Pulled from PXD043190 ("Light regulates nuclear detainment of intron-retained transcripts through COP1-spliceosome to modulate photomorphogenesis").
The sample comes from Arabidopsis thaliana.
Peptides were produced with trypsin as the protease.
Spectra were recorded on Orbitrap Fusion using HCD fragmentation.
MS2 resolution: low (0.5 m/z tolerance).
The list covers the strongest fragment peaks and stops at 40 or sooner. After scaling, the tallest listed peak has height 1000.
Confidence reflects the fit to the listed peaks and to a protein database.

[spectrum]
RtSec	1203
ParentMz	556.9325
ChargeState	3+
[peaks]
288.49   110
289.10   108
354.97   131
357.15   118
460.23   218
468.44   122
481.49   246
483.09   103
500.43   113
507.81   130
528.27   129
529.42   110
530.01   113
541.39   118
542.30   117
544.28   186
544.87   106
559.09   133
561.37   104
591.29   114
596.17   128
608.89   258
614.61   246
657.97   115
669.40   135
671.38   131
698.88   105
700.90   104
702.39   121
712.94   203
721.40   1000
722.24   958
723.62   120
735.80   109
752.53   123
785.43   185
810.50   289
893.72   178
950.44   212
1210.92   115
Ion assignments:
289.10 → y3
460.23 → y5
950.44 → y11
544.28 → y12(2+)
721.40 → y15(2+)
481.49 → y15(3+)
785.43 → y16(2+)
702.39 → b6-17
Likeliest peptide: VKPEQHGGGFGDNGGGR
Match probability: 99%
Elemental formula: C69H105N25O24 | Calculated mass: 1667.7764 Da | Precursor error: -0.5 ppm | Matched intensity: 30% | Backbone bonds with an ion: 6 of 16 | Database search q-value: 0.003 | Peptide ends: one end was not made by the enzyme | Residues the ladder does not order: P3-Q5, G7-D12, N13-G14, G15-R17